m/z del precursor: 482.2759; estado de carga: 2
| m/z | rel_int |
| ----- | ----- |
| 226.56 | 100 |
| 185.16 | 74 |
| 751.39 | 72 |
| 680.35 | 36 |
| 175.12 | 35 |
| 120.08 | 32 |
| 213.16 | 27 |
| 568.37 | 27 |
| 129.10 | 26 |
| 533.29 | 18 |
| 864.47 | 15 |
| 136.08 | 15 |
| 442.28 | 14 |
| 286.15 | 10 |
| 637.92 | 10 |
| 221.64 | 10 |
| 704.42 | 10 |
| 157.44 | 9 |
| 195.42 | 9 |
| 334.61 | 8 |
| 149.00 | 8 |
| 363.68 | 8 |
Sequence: VLAFMVQR
Confidence in the match: very high
Modifications: none | Formula: C44H74N12O10S | Precursor error: +0.1 ppm | Explained intensity: 56% | Bonds covered: 5 of 7 | Neutral mass: 962.537 Da
Marked peaks: 120.08 F immonium, 175.12 y1, 185.16 a2, 213.16 b2, 286.15 y2-NH3, 533.29 y4, 680.35 y5, 751.39 y6, 864.47 y7

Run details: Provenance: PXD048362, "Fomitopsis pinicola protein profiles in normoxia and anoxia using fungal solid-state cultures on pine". The sample originates from Fomitopsis pinicola. The protease used was trypsin. The mass spectrometer was Orbitrap Exploris 480.